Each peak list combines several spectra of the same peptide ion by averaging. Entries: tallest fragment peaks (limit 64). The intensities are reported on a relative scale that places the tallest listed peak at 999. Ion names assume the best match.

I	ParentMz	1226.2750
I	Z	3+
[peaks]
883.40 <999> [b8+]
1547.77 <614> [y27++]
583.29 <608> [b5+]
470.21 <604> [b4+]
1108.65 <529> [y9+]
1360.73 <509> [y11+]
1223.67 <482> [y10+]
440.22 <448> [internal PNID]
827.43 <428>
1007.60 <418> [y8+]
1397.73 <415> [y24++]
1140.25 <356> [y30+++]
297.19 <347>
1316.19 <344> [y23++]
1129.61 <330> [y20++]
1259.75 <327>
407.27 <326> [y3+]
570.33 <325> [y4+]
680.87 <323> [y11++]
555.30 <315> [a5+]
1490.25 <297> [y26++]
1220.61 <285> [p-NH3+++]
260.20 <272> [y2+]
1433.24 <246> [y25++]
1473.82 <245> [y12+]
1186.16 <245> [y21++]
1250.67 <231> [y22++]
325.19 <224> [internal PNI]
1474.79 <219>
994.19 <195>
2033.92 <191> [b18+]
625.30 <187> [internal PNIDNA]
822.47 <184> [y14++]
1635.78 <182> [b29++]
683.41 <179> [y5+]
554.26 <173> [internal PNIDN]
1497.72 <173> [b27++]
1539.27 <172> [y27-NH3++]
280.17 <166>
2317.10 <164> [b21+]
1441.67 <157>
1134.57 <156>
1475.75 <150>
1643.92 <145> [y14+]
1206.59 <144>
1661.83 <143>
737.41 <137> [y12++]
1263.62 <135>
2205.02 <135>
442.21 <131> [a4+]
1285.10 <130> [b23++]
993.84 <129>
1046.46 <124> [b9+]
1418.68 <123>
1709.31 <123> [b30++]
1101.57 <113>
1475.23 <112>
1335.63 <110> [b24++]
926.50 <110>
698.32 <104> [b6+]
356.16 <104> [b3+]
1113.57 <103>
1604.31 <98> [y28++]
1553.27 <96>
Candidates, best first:
  Q(-17.03)FPNIDNAYMELGTNRADAVLHDTPNILYFIK - 99%
Elemental formula: C167H250N42O50S | Calculated monoisotopic mass: 3675.8032 Da | Taxon: Escherichia coli

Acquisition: The sample material stems from Escherichia coli. Acquired with HCD fragmentation.